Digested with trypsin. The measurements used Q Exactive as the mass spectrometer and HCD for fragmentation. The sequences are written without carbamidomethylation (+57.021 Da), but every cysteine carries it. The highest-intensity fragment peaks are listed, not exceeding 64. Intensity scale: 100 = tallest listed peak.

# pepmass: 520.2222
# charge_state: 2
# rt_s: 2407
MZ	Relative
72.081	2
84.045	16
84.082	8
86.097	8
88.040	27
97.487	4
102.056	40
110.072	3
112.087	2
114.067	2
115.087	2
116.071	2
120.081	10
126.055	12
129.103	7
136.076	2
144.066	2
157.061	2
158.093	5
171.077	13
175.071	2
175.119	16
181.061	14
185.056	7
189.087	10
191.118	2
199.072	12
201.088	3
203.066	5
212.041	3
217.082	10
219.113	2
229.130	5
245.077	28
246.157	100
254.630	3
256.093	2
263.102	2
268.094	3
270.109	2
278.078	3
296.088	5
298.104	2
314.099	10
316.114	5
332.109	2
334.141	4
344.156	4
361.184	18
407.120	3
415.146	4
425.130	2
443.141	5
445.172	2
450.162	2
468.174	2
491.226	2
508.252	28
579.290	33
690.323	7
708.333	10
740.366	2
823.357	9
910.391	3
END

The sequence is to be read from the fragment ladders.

From precursor m/z 520.2222 and charge 2+, the neutral mass comes to 1038.430 Da.

Starting from water plus a proton (19.018), the y series reads from the C-terminus:
y1 175.119: +156.101 = R
y2 246.157: +71.038 = A
y3 361.184: +115.027 = D
y4 508.252: +147.068 = F
y5 579.290: +71.038 = A
y6 708.333: +129.043 = E
y7 823.357: +115.024 = D
y8 910.391: +87.034 = S
Difference between MH+ and the last y ion: 129.05 = E

b series (read from the N-terminus; start 1.007, a proton):
b2 217.082: +216.075 = a mass that would fit D + T, or E + S
b3 332.109: +115.027 = D

The peptide that matches is ESDEAFDAR, with a calculated mass of 1038.425 Da.

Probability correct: 0.99
Ions assigned: 84.045 (immonium E-H2O), 88.040 (immonium D), 102.056 (a1), 112.087 (immonium R-NH3), 120.081 (immonium F), 158.093 (y1-NH3), 175.071 (int(SD-CO)), 175.119 (y1), 185.056 (int(SD-H2O)), 189.087 (a2), 191.118 (int(AF-CO)), 199.072 (b2-H2O), 201.088 (int(EA)), 203.066 (int(SD)), 217.082 (b2), 219.113 (int(AF)), 229.130 (y2-NH3), 245.077 (int(DE)), 246.157 (y2), 254.630 (y4++), 263.102 (int(FD)), 298.104 (int(DEA-H2O)), 314.099 (b3-H2O), 316.114 (int(DEA)), 332.109 (b3), 334.141 (int(AFD)), 344.156 (y3-NH3), 361.184 (y3), 443.141 (b4-H2O), 491.226 (y4-NH3), 508.252 (y4), 579.290 (y5), 690.323 (y6-H2O), 708.333 (y6), 823.357 (y7), 910.391 (y8)